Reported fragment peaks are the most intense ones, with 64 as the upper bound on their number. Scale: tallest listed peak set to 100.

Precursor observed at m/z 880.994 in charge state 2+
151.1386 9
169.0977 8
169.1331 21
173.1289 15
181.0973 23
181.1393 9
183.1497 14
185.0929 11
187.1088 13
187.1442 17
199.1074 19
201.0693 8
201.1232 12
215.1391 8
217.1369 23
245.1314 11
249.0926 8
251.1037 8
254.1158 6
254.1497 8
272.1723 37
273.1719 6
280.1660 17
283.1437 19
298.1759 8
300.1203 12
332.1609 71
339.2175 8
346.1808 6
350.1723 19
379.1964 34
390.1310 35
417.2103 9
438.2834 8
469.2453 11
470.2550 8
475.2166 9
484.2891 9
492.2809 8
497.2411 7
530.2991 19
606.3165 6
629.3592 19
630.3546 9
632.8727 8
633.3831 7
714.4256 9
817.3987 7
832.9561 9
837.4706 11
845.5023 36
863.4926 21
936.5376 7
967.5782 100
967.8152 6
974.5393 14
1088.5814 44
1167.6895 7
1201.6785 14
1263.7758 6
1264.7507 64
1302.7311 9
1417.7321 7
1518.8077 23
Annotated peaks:
151.1386,y1
339.2175,y3
438.2834,y4
714.4256,y6
967.5782,y9
484.2891,y9^2
1167.6895,y11
1264.7507,y12
632.8727,y12^2
187.1088,b2
350.1723,b3
497.2411,b4
169.0977,b2-H2O
332.1609,b3-H2O
469.2453,a4
254.1497,int. VPG
280.1660,int. PTV-H2O
298.1759,int. PTV
417.2103,int. PGVY
530.2991,int. PGVYI
Leading candidate: VSYFPTVPGVYIVSTK[Label:2H(4)]
Probability: 99%
Lower-ranked matches: none
Monoisotopic mass: 1759.9698 Da; Cleavages seen: 9 of 15; From protein: Filamin-B (FLNB, O75369); Residues: 2059-2074; Taxon: Homo sapiens; Precursor neutral mass: 1759.973 Da; Order not shown by the fragments: V1-S2, T6-V7, P8-V10, Y11-I12, S14-T15

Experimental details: The sample was prepared from Homo sapiens. Sample details: strain: HAP1; material: cells; dose: 5 µM; time: 4 hours; extract: diGly (ubiquitin remnant) peptide enrichment. Digest: trypsin. Fragmentation by HCD; spectra measured on Q Exactive Plus.